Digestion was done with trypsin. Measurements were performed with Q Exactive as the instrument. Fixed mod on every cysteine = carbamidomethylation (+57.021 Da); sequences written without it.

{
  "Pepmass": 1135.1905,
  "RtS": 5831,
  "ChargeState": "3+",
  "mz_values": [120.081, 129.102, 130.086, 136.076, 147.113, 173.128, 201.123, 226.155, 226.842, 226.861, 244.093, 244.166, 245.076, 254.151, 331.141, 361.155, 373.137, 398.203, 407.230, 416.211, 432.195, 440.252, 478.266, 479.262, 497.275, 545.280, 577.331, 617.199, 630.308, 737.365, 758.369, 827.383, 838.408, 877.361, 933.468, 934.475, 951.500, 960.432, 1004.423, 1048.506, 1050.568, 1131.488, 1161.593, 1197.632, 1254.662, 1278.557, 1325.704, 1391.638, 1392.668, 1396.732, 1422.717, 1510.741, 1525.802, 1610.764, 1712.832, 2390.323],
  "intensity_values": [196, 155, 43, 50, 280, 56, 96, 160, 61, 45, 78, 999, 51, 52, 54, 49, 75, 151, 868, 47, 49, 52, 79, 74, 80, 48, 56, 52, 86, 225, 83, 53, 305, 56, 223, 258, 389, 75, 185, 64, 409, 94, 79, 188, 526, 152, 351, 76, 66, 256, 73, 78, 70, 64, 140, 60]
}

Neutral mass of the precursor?
3402.550 Da, found by subtracting 1.00728 from the m/z and multiplying the difference by 3.

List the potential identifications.
VTAGSVDQSDGNFLDEDQEAAGFVLTCVAYPK, confident, 99%

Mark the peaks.
y_1	147.113
y_2	244.166
y_3	407.230
y_4	478.266
y_5	577.331
y_6	737.365
y_7	838.408
y_8	951.500
y_9	1050.568
y_10	1197.632
y_11	1254.662
y_12	1325.704
y_13	1396.732
b_2	201.123
b_5	416.211
b_7	630.308
b_8	758.369
b_10	960.432
b_12	1131.488
b_13	1278.557
b_14	1391.638
y_1-H2O	129.102
y_1-NH3	130.086
y_2-H2O	226.155
y_8-NH3	934.475
b_3-H2O	254.151
b_5-H2O	398.203
b_6-H2O	497.275
b_9-H2O	827.383
a_2	173.128
DQ internal	244.093
DE internal	245.076
CVA internal	331.141
TCV internal	361.155
EDQ internal	373.137
immonium F	120.081
immonium Y	136.076

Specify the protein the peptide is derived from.
Ferredoxin-1, chloroplastic (SEND33, Q43517), residues 98 to 129 (shared; other genes: 1).

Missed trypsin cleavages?
Zero.